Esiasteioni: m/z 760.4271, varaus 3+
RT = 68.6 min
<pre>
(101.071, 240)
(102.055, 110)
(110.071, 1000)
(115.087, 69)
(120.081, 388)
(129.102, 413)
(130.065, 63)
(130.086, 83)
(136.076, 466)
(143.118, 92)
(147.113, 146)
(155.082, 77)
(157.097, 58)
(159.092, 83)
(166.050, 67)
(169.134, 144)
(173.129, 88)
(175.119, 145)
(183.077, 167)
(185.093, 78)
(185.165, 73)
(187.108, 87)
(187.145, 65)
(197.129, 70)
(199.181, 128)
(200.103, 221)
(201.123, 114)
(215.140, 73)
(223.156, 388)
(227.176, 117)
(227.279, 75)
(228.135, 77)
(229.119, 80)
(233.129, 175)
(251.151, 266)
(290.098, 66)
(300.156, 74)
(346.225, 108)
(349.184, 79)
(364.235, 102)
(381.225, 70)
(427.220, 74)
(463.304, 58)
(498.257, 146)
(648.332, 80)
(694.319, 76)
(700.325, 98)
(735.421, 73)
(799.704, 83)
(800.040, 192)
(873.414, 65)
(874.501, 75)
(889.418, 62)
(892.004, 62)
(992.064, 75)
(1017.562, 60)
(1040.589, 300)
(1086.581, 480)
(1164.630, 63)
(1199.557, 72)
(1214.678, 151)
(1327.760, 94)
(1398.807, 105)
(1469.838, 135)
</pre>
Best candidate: AQPSLEAIAALKPDLIIADSSR - 0.99
Modified residues: none
Molecular formula: C100H171N27O33
Mass error: +2.7 ppm
Share of listed intensity explained: 32%
Bond coverage: 12 of 21
Precursor neutral mass: 2278.259 Da
Identified fragments: 175.119 y1 +R; 349.184 y3 +SS; 648.332 y6 +IAD; 874.501 y8 +LI; 1086.581 y10 +PD; 1214.678 y11 +K; 1327.760 y12 +L; 1398.807 y13 +A; 1469.838 y14 +A; 735.421 y14(2+); 892.004 y17(2+) +EAI; 992.064 y19(2+) +SL; 1040.589 y20(2+) +P; 200.103 b2 +AQ; 183.077 b2-NH3; 290.098 internal DSS; 300.156 internal IAD; 427.220 internal PSLE; 498.257 internal PSLEA; 101.071 Q immonium; 102.055 E immonium

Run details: The peptides come from proteins digested with trypsin. The data were collected using HCD fragmentation.